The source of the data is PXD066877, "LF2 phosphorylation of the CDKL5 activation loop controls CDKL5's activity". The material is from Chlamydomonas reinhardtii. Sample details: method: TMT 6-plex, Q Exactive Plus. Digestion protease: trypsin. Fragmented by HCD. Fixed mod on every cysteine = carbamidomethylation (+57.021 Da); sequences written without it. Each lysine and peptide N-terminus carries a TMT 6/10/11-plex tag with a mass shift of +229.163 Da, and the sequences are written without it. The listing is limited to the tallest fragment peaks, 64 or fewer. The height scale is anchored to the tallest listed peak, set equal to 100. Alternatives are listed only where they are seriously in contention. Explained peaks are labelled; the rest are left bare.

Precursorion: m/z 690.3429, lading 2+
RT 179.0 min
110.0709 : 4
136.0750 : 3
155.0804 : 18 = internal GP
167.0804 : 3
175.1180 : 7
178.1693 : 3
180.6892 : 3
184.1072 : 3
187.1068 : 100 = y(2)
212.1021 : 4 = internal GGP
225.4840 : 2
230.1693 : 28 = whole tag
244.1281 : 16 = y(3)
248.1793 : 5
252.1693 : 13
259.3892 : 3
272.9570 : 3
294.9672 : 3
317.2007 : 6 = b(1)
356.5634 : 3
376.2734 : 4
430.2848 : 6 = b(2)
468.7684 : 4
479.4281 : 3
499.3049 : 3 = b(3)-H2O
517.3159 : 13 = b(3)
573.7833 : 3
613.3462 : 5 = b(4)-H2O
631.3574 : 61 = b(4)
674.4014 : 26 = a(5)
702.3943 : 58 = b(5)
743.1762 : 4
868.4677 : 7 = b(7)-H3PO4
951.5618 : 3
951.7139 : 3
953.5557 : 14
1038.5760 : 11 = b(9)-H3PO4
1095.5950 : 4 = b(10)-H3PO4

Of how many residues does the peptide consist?
A total of 12 residues.

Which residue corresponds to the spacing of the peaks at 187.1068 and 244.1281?
The interval measures 57.0213 and matches glycine (G), residue mass 57.0215.

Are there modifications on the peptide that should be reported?
Modified: yes (phosphorylation on S7).

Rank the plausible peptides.
SLSNAPS[+79.9663]LGGPA
Confidence in the match: 99%